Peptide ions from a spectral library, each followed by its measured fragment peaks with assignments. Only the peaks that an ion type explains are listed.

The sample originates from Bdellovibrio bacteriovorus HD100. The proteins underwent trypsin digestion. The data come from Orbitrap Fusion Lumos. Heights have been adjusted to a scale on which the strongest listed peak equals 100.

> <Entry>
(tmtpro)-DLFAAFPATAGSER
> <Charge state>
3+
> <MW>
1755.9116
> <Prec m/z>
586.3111
Mass;INTENSITY (%);label
120.0804;58;immonium F
141.1017;10;internal PA-28
169.0966;10;internal PA
175.1184;8;y1
217.1338;1;internal FP-28
245.1276;1;internal FP
252.1333;2;internal PAT-18
270.1442;5;internal PAT
305.2133;3;cleaved tag
385.6920;10;y8-18^2
394.6974;12;y8^2
420.2399;14;b1
431.1865;2;y4-17
448.2136;14;y4
468.2303;2;y9^2
502.2247;2;y5-17
505.3295;3;a2
519.2504;13;y5
533.3242;38;b2
620.2982;29;y6
652.3962;6;a3
673.3245;4;y7-18
680.3924;56;b3
691.3347;29;y7
723.4343;5;a4
751.4288;62;b4
770.3793;6;y8-18
771.3618;5;y8-17
788.3873;100;y8
794.4714;5;a5
822.4659;60;b5
935.4572;8;y9
941.5426;4;a6
969.5346;7;b6
1006.4890;4;y10
Assignment confidence: almost certain, 99%

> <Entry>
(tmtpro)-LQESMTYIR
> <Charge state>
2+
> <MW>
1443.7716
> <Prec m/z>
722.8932
Mass;INTENSITY (%);label
175.1187;89;y1
271.1759;22;y2-17
288.2030;15;y2
305.2144;29;cleaved tag
345.1389;6;internal QES
390.3034;37;a1
418.2983;69;b1
434.2391;16;y3-17
451.2654;17;y3
535.2860;8;y4-17
546.3578;31;b2
552.3125;20;y4
647.4038;8;a3
675.3985;57;b3
683.3530;16;y5
713.8867;27;precursor-18^2
744.4181;15;b4-18
762.4315;52;b4
770.3851;100;y6
875.4591;8;b5-18
881.4189;9;y7-18
893.4711;41;b5
899.4281;36;y7
976.5106;36;b6-18
994.5197;64;b6
1009.4745;9;y8-18
1010.4608;13;y8-17
1027.4854;94;y8
1129.5839;12;a7
1139.5714;21;b7-18
1157.5861;37;b7
Assignment confidence: almost certain, 99%

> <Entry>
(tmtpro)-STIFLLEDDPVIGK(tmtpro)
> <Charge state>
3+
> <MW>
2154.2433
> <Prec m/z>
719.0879
Mass;INTENSITY (%);label
120.0803;9;immonium F
169.1330;21;internal PV-28
197.1278;16;internal PV
213.0868;2;internal DP
215.1391;2;internal TI
227.1749;2;internal LL
233.1651;2;internal IF-28
243.1333;7;internal LE
261.1591;2;internal IF
305.2140;3;cleaved tag
312.1541;5;internal DPV
328.1131;3;internal DDP
342.0925;4;internal EDD-18
358.1601;3;internal LED
360.1016;5;internal EDD
392.2452;7;b1
409.2769;5;y5^2
451.3189;17;y1
473.1857;6;internal LEDD
493.2933;14;b2
508.3401;100;y2
578.3807;6;a3
588.3676;4;b3-18
606.3768;49;b3
621.4238;61;y3
725.4521;4;a4
753.4445;77;b4
817.5443;23;y5
838.5323;4;a5
866.5283;60;b5
932.5736;2;y6
951.6230;1;a6
979.6113;15;b6
1047.6005;2;y7
1108.6572;6;b7
1176.6445;1;y8
1223.6824;4;b8
1320.6947;2;b9-18
1321.6903;2;b9-18 iso1
1338.7064;17;b9
Assignment confidence: almost certain, 99%

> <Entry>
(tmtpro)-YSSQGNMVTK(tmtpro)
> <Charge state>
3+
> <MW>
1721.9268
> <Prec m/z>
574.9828
Mass;INTENSITY (%);label
201.1230;2;internal VT
218.0953;2;internal NM-28
246.0904;1;internal NM
276.6876;3;y2^2
305.2135;5;cleaved tag
440.2826;4;a1
451.3196;27;y1
468.2771;22;b1
534.3573;3;y2-18
537.2990;6;b2-18
552.3669;100;y2
555.3099;17;b2
614.3466;3;a3
624.3301;12;b3-18
633.4229;3;y3-18
642.3414;18;b3
651.4347;28;y3
742.4066;2;a4
752.3908;3;b4-18
770.3985;13;b4
782.4750;4;y4
810.3962;3;b5-17
827.4199;23;b5
913.4700;4;a6
924.4389;2;b6-17
941.4640;36;b6
1044.5099;3;a7
1072.5035;8;b7
Assignment confidence: almost certain, 99%

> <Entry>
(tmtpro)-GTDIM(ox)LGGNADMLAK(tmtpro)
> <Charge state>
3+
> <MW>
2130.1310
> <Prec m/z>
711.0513
Mass;INTENSITY (%);label
261.1263;4;internal IM(ox)
300.1308;7;internal GGNA
305.2165;12;cleaved tag
342.1772;5;internal LGGN
358.1348;5;internal GNAD
451.3197;87;y1
522.3569;100;y2
578.3097;59;b3
635.4408;34;y3
663.3967;5;a4
691.3940;66;b4
766.4828;13;y4
774.4337;14;b5-64
838.4300;60;b5
881.5090;17;y5
887.5178;7;b6-64
951.5120;23;b6
1008.5387;13;b7
Assignment confidence: almost certain, 99%